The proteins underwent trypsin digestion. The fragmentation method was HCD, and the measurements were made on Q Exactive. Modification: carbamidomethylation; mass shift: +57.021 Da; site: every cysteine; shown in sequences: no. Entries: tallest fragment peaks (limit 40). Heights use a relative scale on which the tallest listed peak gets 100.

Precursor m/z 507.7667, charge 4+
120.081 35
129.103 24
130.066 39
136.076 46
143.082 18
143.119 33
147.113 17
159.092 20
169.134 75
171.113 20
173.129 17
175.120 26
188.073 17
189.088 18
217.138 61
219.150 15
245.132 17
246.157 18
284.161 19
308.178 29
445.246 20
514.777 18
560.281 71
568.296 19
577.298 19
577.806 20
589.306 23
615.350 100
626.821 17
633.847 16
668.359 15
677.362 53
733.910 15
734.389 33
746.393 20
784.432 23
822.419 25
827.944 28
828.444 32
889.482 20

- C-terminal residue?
  R = arginine.

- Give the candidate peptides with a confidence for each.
  - LMESTLSLHTGKDPETIR	99%

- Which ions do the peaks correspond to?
    175.120 y1
  217.138 a2
  245.132 b2
  308.178 y5++
  568.296 y10-H2O++
  577.298 y10++
  615.350 y5
  633.847 y11++
  668.359 y12-H2O++
  677.362 y12++
  733.910 y13++
  784.432 y14++
  827.944 y15++
  828.444 y15++ iso1

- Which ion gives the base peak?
  You are looking at y5 at m/z 615.350, which corresponds to the last 5 residues (PETIR), charge 1+.

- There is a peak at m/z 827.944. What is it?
  At m/z 827.944: y15++, corresponding to the last 15 residues (STLSLHTGKDPETIR), charge 2+.

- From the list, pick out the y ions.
  y1, y5, y10, y11, y12, y13, y14 and y15.